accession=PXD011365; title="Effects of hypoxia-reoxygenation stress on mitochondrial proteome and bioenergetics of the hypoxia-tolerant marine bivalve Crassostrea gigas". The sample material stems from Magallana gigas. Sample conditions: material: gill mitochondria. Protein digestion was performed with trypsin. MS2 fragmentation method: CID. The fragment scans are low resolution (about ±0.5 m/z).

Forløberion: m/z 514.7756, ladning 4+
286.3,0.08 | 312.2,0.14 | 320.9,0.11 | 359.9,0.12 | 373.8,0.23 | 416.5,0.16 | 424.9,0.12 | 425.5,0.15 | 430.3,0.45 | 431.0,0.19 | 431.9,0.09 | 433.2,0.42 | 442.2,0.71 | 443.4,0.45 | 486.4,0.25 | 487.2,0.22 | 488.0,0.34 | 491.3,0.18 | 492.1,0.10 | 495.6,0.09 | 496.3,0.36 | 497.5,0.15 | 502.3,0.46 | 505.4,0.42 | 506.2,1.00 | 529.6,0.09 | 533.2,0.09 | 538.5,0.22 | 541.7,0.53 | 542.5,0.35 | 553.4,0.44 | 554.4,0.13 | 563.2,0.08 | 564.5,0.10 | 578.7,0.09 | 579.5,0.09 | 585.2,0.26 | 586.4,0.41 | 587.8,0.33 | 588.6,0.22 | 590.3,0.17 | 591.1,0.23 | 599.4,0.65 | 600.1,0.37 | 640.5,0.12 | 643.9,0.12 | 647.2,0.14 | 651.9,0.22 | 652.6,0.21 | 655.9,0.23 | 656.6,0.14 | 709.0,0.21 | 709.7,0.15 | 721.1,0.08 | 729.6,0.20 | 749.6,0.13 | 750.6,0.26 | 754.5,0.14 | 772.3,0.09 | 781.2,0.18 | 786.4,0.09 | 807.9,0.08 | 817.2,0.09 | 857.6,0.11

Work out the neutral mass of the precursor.
Taking the proton mass 1.00728 off the m/z and then multiplying by 4 gives 2055.073 Da.

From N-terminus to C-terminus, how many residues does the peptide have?
A total of 18 residues.

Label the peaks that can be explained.
312.2: y2+ +HR
425.5: y3+ +L
496.3: y4+ +A
553.4: y5+ +G
640.5: y6+ +S
754.5: y7+ +N
491.3: y9++ +VQ
541.7: y10++ +T
655.9: y12++ +LD
729.6: y13++ +F
486.4: b4+
373.8: b6++ +LF
430.3: b7++ +L
488.0: b8++ +D
538.5: b9++ +T
587.8: b10++ +V
651.9: b11++ +Q
709.0: b12++ +N
502.3: b13+++ +S
781.2: b14++ +G
599.4: b5+ or y11++
497.5: y4+ isotope
554.4: y5+ isotope

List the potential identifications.
GKHYLFLDTVQNSGALHR
Confidence: 99%

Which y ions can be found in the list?
y2, y3, y4, y5, y6, y7, y9, y10, y12 and y13.

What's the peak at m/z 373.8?
m/z 373.8 is b6++: the first 6 residues (GKHYLF), charge 2+.

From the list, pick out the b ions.
b4, b6, b7, b8, b9, b10, b11, b12, b13 and b14.

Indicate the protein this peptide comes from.
Alpha-mannosidase (A0A8W8ILW0), residues 836 to 853.